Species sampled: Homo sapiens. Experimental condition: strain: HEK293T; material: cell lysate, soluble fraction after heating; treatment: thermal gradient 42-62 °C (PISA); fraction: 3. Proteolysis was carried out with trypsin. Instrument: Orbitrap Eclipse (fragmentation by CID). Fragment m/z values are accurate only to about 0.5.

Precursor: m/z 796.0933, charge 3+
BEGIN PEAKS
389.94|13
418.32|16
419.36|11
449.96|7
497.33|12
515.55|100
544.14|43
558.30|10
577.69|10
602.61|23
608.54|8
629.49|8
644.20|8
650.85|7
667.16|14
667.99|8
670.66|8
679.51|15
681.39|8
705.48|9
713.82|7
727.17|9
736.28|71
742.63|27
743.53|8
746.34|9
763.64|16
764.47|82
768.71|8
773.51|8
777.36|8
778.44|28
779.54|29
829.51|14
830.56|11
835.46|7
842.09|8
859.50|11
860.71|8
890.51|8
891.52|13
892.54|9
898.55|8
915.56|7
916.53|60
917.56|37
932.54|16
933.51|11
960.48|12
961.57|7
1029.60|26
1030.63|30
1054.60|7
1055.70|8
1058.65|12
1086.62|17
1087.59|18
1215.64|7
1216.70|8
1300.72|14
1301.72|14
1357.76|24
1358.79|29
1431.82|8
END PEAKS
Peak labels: [(389.94, "y8^2"), (418.32, "b1"), (497.33, "y5"), (515.55, "y11^2"), (544.14, "y12^2"), (608.54, "y13^2"), (629.49, "b3"), (644.20, "y14^2"), (650.85, "b10^2"), (679.51, "b11^2"), (681.39, "y7"), (736.28, "y16^2"), (742.63, "b4"), (743.53, "b4 M+1"), (778.44, "y8"), (779.54, "y17^2"), (829.51, "b5"), (835.46, "y9"), (898.55, "b6-18"), (915.56, "y10-17"), (916.53, "b6"), (917.56, "b6 M+1"), (932.54, "y10"), (933.51, "y10 M+1"), (1029.60, "y11"), (1086.62, "y12"), (1215.64, "y13"), (1300.72, "b10"), (1301.72, "b10 M+1"), (1357.76, "b11")]
Top candidate: [+304.2071]-LPNLSSPSAEGPPGPPSGPAPR
ID confidence: very strong, 99%
PTMs: a TMTpro tag on the N-terminus
Elemental formula: C99[13C]7H169N27[15N]2O33
Matched intensity: 59%
Cleavages seen: 14 of 21
Source protein: Target of Myb1 membrane trafficking protein (TOM1, O60784)
Order taken from the database: P2-N3, P7-S8, P16-S17, G18-R22